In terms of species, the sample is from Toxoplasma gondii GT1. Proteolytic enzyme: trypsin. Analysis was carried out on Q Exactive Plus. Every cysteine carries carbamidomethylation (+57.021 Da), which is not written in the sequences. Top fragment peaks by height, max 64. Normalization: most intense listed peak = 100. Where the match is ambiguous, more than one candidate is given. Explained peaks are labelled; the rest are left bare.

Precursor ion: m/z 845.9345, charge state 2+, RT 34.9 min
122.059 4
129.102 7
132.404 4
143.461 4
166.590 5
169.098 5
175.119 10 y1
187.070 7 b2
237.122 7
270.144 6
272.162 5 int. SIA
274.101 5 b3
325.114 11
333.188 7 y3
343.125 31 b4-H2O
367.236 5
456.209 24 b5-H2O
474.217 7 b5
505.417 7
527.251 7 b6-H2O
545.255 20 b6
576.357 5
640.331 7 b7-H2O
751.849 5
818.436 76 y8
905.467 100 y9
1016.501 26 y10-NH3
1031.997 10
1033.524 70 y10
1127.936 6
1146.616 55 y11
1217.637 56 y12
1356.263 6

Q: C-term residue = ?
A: R, arginine.

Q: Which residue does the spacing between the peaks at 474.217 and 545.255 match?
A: The match is alanine (A): gap 71.038, residue mass 71.037.

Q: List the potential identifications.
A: ADSSIALQSPSSTIASR (near certain, 99%)

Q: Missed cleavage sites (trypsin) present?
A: There are none.